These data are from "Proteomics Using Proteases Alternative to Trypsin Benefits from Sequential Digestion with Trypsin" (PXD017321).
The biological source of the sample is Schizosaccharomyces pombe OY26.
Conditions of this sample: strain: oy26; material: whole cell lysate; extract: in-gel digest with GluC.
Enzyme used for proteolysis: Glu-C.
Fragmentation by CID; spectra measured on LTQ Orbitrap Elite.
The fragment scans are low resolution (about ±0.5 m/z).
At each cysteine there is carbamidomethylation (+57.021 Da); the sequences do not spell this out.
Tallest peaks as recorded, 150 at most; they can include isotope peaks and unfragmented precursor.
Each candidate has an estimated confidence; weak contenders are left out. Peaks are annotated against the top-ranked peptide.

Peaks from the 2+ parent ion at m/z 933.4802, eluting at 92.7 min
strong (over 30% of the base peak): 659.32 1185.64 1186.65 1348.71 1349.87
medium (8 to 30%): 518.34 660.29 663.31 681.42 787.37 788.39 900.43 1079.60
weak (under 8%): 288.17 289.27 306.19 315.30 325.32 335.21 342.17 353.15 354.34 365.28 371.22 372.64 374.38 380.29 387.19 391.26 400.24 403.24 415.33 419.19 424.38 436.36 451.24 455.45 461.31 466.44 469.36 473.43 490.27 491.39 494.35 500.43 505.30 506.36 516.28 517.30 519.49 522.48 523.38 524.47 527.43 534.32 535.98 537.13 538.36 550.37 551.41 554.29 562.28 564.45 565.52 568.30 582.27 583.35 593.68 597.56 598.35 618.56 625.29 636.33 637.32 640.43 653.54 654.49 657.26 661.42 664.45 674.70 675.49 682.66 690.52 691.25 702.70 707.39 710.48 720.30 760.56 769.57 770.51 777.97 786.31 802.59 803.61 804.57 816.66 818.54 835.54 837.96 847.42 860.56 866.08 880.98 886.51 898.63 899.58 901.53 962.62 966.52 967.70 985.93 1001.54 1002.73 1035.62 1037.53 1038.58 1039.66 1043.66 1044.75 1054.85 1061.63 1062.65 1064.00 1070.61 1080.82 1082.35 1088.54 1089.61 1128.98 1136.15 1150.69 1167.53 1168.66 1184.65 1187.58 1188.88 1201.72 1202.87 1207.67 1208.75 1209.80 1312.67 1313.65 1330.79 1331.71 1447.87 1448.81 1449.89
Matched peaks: y5 562.28, y6 659.32, y7 787.37, y8 900.43, y9 1001.54, y10 1088.54, y11 1185.64, y12 1348.71, y13 1447.87, b4 419.19, b5 518.34, b6 681.42, b9 966.52, b10 1079.60, b11 1207.67, y11-H2O 1167.53, b5-H2O 500.43, b6-H2O 663.31, b10-H2O 1061.63, a4 391.26, a5 490.27, b5 isotope 519.49, y6 isotope 660.29, b6-H2O isotope 664.45, y7 isotope 788.39, y8 isotope 901.53, b9 isotope 967.70, b10-H2O isotope 1062.65, y10 isotope 1089.61, y11 isotope 1186.65, b11 isotope 1208.75
Putative peptide: FSALVYPSTIKPPSTEE
Certainty: high, 99%
Mods: none | Molecular formula: C86H132N18O28 | Theoretical neutral mass: 1864.9458 Da | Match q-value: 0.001 | Protein match: Eukaryotic translation initiation factor 4 gamma (tif471, Q10475) | Observed mass: 1864.946 Da | Order not shown by the fragments: F1-L4, P13-E17